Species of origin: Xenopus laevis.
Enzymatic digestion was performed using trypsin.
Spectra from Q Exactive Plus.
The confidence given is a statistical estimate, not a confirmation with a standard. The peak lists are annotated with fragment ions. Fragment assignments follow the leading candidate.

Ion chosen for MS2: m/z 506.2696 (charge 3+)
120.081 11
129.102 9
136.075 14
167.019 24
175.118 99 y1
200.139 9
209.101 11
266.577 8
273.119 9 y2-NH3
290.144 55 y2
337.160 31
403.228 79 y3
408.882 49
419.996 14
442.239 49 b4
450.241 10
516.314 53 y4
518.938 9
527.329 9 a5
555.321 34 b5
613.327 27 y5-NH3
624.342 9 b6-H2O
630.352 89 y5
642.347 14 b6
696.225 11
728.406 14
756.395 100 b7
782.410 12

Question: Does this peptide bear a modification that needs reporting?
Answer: Modifications to report: none.

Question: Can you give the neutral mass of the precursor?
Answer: Taking the proton mass 1.00728 off the m/z and then multiplying by 3 gives 1515.787 Da.

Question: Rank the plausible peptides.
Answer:
  DRVALSNMNLIDR (prob. 99%)